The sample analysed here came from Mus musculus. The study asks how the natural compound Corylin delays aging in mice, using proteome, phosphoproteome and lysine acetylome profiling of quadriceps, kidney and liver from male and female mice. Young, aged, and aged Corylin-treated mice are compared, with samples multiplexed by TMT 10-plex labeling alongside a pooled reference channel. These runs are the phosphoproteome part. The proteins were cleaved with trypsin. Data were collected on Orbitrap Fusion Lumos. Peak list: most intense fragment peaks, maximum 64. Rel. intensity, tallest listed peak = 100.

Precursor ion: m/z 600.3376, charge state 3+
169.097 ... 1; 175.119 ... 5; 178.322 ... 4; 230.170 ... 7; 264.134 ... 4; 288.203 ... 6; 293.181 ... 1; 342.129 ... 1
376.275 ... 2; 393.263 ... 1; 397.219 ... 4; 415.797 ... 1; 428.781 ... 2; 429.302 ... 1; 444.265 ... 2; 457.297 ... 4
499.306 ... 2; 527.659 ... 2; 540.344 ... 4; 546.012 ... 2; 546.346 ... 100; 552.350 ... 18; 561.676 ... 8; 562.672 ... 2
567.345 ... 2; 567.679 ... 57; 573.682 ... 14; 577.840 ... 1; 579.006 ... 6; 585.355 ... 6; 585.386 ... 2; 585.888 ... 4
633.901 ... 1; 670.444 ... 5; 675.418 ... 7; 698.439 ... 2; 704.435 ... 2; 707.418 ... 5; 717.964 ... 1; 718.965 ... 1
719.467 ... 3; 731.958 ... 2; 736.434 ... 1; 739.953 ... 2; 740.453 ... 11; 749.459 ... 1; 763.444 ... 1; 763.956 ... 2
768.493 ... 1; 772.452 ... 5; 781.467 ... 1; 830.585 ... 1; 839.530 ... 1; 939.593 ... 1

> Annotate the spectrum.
{"y1": 175.119, "y2": 288.203, "b3": 457.297, "b4": 585.355, "b5": 698.439, "y5-H3PO4 2+": 393.263, "y6-H3PO4 2+": 428.781, "b4-H2O": 567.345, "b10-H3PO4 2+": 707.418, "b11-H3PO4 2+": 763.956, "a3": 429.302, "a5": 670.444, "p-H3PO4 3+": 567.679, "p-CH4SO 3+": 579.006, "tag ion": 230.170}

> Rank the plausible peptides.
[TMT6plex]-GGIQIM[Oxidation]AGK[TMT6plex]T[Phospho]LR
Reliability: 99%

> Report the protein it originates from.
Titin (Ttn, A2ASS6), residues 16901 to 16912.

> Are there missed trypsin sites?
Missed after K9; count 1.

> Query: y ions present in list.
y1 and y2.